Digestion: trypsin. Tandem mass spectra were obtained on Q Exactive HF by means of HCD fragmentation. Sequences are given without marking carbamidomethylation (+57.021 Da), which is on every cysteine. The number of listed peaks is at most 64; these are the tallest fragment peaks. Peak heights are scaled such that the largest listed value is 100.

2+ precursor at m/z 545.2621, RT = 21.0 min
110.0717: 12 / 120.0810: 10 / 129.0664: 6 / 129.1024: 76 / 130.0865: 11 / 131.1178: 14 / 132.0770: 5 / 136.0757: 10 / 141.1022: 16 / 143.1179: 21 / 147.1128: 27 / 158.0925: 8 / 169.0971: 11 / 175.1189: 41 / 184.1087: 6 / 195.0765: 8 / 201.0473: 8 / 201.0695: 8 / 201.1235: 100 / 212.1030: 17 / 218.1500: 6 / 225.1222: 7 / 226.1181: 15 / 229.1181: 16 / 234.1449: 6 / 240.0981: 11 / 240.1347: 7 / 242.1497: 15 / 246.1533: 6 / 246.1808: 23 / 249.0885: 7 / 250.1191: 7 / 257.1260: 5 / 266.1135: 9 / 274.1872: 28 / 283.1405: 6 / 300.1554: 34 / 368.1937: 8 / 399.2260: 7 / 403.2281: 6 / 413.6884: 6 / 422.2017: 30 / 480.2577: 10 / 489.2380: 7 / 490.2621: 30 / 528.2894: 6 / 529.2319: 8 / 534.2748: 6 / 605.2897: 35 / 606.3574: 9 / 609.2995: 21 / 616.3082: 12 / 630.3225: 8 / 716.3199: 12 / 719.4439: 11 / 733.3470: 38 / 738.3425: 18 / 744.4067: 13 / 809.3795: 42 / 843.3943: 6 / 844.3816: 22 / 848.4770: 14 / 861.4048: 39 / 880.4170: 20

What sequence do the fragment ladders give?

Taking the precursor at m/z 545.2621 with its charge of 2+, we get a neutral mass of 1088.510 Da.

Reading from the C-terminal end, the y series starts at water plus a proton (19.018):
y1 175.1189: +156.1011 = R
y2 274.1872: +99.0683 = V
y3 403.2281: +129.0409 = E
y4 490.2621: +87.0340 = S
y5 605.2897: +115.0276 = D
y6 733.3470: +128.0573 = Q
y7 861.4048: +128.0578 = Q
Taking the last y ion from MH+ leaves 228.11 = a gap consistent with D + L/I, or E + V, or M + P

Putting the steps together: (228.11 Da)QQDSEVR. This is not a full sequence.

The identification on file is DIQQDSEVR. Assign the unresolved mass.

DI weighs 228.111, for the gap of 228.11.
Its calculated mass is 1088.510 Da, and the precursor gives 1088.510.

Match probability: 0.99
Peak identities:
- 175.1189: y1
- 274.1872: y2
- 403.2281: y3
- 490.2621: y4
- 605.2897: y5
- 733.3470: y6
- 861.4048: y7
- 229.1181: b2
- 158.0925: y1-NH3
- 716.3199: y6-NH3
- 843.3943: y7-H2O
- 844.3816: y7-NH3
- 422.2017: y7-H2O 2+
- 201.1235: a2